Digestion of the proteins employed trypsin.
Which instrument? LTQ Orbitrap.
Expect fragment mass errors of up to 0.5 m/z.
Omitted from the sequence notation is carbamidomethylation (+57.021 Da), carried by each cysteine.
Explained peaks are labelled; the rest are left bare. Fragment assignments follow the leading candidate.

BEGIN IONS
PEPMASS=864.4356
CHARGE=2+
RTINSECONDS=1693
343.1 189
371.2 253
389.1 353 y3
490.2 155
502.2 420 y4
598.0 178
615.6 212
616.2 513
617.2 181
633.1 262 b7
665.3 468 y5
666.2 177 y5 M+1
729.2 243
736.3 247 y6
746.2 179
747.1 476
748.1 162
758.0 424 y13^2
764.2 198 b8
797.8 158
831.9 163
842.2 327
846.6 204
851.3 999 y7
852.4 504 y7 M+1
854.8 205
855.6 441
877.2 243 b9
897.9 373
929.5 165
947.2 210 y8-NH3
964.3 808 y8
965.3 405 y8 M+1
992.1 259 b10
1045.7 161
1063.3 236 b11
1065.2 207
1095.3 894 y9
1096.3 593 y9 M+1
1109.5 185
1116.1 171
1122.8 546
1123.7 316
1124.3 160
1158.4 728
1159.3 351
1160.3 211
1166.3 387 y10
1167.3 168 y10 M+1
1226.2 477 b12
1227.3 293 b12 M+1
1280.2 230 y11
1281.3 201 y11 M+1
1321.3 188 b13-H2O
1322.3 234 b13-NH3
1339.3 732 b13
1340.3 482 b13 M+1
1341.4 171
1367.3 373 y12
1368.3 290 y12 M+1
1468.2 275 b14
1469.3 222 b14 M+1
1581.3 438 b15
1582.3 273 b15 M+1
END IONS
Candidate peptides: {"GGVFSNAMLDAYIELK": "99%"}
Formula: C78H122N18O24S
Theoretical neutral mass: 1726.8600 Da
Precursor error: -1.9 ppm
Residues the ladder does not order: G1-V3